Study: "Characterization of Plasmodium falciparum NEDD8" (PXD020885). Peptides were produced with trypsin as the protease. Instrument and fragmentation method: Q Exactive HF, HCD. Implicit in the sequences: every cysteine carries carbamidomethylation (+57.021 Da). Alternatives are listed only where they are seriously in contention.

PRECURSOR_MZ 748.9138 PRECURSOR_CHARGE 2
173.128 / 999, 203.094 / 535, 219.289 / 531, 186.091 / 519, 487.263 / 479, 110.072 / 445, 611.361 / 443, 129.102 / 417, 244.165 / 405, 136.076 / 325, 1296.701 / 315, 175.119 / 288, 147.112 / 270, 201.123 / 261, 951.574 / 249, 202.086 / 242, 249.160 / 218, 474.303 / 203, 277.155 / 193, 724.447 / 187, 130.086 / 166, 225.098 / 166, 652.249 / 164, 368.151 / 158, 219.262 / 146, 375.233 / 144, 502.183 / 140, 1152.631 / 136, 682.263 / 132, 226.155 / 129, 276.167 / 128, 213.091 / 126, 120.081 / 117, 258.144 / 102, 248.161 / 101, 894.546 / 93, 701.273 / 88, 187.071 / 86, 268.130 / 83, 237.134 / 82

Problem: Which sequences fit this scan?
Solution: TVGSSNGGLIHVVTR 0.99

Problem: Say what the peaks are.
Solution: 173.128 = a2, 110.072 = immonium H, 611.361 = y5, 1296.701 = y13, 175.119 = y1, 201.123 = b2, 951.574 = y9, 474.303 = y4, 724.447 = y6, 375.233 = y3, 276.167 = y2, 258.144 = b3, 894.546 = y8

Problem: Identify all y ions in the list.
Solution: y1, y2, y3, y4, y5, y6, y8, y9 and y13.